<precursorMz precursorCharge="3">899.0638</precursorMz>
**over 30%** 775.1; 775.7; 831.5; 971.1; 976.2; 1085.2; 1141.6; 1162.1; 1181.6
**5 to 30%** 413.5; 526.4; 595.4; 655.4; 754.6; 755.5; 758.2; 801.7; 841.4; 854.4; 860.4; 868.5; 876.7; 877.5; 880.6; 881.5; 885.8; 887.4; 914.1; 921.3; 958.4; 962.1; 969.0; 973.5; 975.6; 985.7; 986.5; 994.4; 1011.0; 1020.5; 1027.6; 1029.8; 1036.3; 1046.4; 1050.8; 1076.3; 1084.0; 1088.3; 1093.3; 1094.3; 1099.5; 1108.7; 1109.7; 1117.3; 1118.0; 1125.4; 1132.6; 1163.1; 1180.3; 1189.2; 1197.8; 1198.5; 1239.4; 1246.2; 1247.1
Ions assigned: 595.4 [y_5], 758.2 [y_6], 921.3 [y_7], 1036.3 [y_8], 1093.3 [y_9], 1180.3 [y_10], 914.1 [y_16^2+], 971.1 [y_17^2+], 1020.5 [y_18^2+], 1085.2 [y_19^2+], 1141.6 [y_20^2+], 1198.5 [y_21^2+], 526.4 [b_5], 655.4 [b_6], 754.6 [b_7], 868.5 [b_8], 801.7 [b_15^2+], 887.4 [b_17^2+], 969.0 [b_18^2+], 1050.8 [b_19^2+], 1125.4 [b_20^2+], 1181.6 [b_21^2+], 1189.2 [y_21-H2O^2+], 755.5 [b_7 13C], 1094.3 [y_9 13C]
Peptide matches:
* DALLIEVNPYAEDASGDYYC[+45.9877]LDAK selected as M+1 (0.75)
* DALLIEVN[+0.9840]PYAEDASGDYYC[+45.9877]LDAK (0.05)
Deamidation and a 13C precursor both add about 1 Da.

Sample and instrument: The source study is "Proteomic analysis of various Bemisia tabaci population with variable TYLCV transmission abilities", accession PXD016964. Source organism: Bemisia tabaci. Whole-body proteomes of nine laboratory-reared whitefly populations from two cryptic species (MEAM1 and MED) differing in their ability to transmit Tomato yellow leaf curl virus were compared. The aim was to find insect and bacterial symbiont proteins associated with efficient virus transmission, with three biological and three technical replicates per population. Digestion: trypsin. Spectrometer: LTQ Orbitrap Velos. Fragment m/z values are accurate only to about 0.5.